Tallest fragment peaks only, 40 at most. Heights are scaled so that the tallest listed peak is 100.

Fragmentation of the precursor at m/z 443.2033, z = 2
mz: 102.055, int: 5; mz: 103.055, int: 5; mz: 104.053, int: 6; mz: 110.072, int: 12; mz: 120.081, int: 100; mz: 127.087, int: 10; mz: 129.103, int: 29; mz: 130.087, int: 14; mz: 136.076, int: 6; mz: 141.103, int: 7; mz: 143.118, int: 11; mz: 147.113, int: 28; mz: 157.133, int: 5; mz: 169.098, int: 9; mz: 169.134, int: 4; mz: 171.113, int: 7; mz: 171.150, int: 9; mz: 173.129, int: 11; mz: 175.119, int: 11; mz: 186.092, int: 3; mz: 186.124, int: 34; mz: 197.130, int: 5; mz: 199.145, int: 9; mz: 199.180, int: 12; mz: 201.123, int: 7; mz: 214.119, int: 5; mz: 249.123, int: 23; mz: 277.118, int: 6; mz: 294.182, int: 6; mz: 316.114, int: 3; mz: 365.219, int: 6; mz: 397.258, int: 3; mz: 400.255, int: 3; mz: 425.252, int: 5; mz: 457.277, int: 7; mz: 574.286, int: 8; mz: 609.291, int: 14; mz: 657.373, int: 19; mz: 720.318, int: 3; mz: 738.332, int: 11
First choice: FEEDAFK [very high]
Mods: none
Elemental formula: C41H56N8O14
Monoisotopic mass: 884.3916 Da
Error: +0.5 ppm
Explained intensity: 52%
Bonds covered: 5 of 6
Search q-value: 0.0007
Precursor neutral mass: 884.392 Da
Peak assignments: 147.113 (y1+) | 294.182 (y2+) | 365.219 (y3+) | 609.291 (y5+) | 738.332 (y6+) | 277.118 (b2+) | 129.103 (y1-H2O+) | 130.087 (y1-NH3+) | 720.318 (y6-H2O+) | 249.123 (a2+) | 316.114 (internal EDA) | 102.055 (imm E) | 120.081 (imm F)

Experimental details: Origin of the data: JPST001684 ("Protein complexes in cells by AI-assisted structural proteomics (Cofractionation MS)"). Taxon: Bacillus subtilis subsp. subtilis str. 168. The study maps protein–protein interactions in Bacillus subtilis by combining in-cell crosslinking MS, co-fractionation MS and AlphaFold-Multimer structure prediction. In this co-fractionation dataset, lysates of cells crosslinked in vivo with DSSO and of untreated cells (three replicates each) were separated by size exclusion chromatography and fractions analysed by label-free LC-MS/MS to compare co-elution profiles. Conditions of this sample: strain: 168. Enzyme: trypsin. Acquired on Q Exactive.